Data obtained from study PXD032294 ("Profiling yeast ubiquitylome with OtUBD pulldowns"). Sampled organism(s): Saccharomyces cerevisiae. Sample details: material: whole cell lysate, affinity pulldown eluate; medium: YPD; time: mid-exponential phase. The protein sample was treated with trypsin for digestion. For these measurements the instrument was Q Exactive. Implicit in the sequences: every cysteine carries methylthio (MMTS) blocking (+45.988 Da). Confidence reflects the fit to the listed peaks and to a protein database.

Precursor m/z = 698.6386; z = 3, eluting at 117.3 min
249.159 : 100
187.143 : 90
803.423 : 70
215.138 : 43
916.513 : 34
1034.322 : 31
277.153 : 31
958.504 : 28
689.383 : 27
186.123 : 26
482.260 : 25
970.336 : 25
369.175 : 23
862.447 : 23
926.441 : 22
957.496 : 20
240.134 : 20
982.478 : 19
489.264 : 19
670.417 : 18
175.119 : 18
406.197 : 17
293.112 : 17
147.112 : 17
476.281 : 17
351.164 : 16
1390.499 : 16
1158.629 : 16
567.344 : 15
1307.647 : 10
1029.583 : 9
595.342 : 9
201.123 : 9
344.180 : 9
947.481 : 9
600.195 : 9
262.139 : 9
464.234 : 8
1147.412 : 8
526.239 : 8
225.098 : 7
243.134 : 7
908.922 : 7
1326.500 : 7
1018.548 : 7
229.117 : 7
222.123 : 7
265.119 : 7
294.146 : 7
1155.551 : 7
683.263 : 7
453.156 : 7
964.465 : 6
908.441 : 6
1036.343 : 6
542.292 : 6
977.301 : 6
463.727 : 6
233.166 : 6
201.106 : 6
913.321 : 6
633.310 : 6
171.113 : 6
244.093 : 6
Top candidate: IYEIGKNELGDDFM(ox)CER (very strong)
Elemental formula: C88H136N22O31S3
Share of listed intensity explained: 26%
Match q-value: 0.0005
From protein: Mitofusin FZO1 (FZO1, P38297)
Position in protein: 598-614
Fragment annotation:
- a2, 249.159
- y8, 1034.322
- b2, 277.153
- y8-CH4SO, 970.336
- y1, 175.119
- b3, 406.197
- y11, 1390.499
- b8, 947.481
- y4, 600.195
- y9, 1147.412
- y11-CH4SO, 1326.500
- y5-CH4SO, 683.263
- y3, 453.156
- y7, 977.301